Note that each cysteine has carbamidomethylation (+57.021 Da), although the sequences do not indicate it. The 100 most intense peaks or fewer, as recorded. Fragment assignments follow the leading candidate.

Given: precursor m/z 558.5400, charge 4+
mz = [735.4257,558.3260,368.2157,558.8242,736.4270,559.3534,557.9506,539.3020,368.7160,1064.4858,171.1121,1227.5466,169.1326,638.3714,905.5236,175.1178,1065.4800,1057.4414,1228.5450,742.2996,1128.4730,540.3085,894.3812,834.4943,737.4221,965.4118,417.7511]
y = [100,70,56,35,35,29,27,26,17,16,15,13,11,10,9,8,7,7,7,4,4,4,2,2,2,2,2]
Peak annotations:
- y1 +R, 175.1178
- y4 +NIH, 539.3020
- y5 +V, 638.3714
- y6 +P, 735.4257
- y6++, 368.2157
- y7 +V, 834.4943
- y7++, 417.7511
- y8 +A, 905.5236
- b2 +VA, 171.1121
- b10, 1064.4858
- b11 +Y, 1227.5466
- y6++ iso1, 368.7160
- y4 iso1, 540.3085
- y6 iso1, 736.4270
- b10 iso1, 1065.4800
- b11 iso1, 1228.5450
Match: VADTVKYDGDYVAVPVNIHR, probability 90%
PTMs: none | Calculated mass: 2230.1382 Da | Mass error: -3.3 ppm | Explained intensity: 63% | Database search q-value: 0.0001 | Protein match: Mannose/glucose ABC transporter, glucose-binding periplasmic protein (gtsA, Q88P38) | Residues: 127-146 | Measured neutral mass: 2230.131 Da

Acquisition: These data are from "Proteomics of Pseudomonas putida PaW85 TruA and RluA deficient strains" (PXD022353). Taxonomy: Pseudomonas putida KT2440. Sample conditions: strain: PaW85 (KT2440 isogenic); material: whole cells; genotype: truA deletion; medium: M9 glucose + casamino acids; time: mid-log phase. The digesting enzyme was trypsin. These spectra were measured on LTQ Orbitrap XL.